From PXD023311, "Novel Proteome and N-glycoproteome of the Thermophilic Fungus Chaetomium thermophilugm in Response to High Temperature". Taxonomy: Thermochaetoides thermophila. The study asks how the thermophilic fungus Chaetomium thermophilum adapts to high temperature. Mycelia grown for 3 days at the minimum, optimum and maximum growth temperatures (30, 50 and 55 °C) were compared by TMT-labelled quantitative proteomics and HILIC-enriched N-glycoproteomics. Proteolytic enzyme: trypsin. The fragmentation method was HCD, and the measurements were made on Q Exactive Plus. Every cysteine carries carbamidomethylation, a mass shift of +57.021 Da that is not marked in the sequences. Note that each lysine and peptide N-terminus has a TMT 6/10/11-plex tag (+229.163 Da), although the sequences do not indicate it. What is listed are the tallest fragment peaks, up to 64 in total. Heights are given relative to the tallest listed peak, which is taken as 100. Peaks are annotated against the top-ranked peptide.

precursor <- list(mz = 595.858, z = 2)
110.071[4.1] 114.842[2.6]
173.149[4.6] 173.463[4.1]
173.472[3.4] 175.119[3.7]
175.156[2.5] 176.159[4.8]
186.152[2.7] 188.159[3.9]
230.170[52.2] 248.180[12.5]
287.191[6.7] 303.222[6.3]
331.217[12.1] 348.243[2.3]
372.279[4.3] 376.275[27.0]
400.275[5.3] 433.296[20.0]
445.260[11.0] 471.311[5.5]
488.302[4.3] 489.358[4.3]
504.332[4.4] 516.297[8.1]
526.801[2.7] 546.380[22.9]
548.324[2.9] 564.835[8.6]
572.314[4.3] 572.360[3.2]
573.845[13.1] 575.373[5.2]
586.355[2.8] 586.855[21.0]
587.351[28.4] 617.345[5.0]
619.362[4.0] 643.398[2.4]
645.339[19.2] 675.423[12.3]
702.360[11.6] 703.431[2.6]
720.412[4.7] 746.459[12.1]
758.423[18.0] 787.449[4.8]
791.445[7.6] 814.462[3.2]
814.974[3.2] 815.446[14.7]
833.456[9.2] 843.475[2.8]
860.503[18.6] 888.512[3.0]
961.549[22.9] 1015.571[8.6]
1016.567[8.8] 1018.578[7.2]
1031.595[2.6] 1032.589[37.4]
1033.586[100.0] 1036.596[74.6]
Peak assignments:
y1: 376.275
y2: 433.296
y3: 548.324
y4: 619.362
y5: 720.412
y6: 791.445
b1: 287.191
b2: 400.275
b3: 471.311
b4: 572.360
b5: 643.398
b6: 758.423
b7: 815.446
a2: 372.279
a7: 787.449
precursor-18(2+): 586.855
precursor-17(2+): 587.351
cleaved tag: 230.170
Top hit: GIATADGK
Match probability: 98%
Other candidates: none close
PTMs: only the fixed ones | Calculated monoisotopic mass: 1189.7072 Da | Explained intensity: 31% | Bonds covered: 7 of 7 | Protein: Saccharopine dehydrogenase NADP binding domain-containing protein (CTHT_0026100, G0S6A9) | Protein's organism: Chaetomium thermophilum | Precursor neutral mass: 1189.701 Da
Probably mixed in: TNAEGLK (2+), giving b2 445.260, y2 489.358, b3 516.297, y3 546.380, b4 645.339, y4 675.423, b5 702.360, y5 746.459, y6 860.503